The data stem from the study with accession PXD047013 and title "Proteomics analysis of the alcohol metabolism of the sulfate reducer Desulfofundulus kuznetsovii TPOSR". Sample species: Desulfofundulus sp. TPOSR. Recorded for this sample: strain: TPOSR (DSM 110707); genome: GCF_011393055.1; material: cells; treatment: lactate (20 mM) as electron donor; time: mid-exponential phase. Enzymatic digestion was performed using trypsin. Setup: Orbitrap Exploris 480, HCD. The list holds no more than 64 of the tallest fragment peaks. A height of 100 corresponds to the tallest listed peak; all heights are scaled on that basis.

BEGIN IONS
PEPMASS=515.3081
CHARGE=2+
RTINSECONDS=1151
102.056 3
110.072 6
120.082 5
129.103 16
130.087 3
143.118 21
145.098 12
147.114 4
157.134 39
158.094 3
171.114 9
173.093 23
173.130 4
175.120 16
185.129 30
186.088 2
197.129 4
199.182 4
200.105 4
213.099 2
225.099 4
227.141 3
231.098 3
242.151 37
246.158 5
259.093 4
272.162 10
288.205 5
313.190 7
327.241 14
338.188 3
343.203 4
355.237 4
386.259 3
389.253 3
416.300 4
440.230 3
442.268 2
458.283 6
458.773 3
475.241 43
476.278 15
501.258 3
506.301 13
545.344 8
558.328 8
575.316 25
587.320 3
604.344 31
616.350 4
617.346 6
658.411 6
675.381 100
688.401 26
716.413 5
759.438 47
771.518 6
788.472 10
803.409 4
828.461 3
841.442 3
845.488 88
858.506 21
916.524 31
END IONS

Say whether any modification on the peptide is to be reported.
The answer is no.

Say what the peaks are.
y1 at 175.120, y2 at 288.205, y3 at 389.253, y5 at 604.344, y6 at 675.381, y7 at 788.472, y8 at 845.488, y9 at 916.524, b2 at 185.129, b3 at 242.151, b4 at 355.237, y1-NH3 at 158.094, y5-NH3 at 587.320, y8-NH3 at 828.461, a2 at 157.134, a4 at 327.241, p-H2O 2+ at 506.301, internal GI-CO at 143.118, internal GI at 171.114, internal AQ at 200.105, internal IAQ at 313.190

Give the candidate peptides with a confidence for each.
LAGIAQSTLR (99%)

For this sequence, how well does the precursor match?
Expected m/z 515.3062; deviation +3.7 ppm.

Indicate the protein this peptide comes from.
Helix-turn-helix domain-containing protein (GFC01_15400, A0A6N7IVM0, Desulfofundulus thermobenzoicus), residues 24 to 33.

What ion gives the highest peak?
Assignment for m/z 675.381: y6, i.e. the last 6 residues (AQSTLR), charge 1+.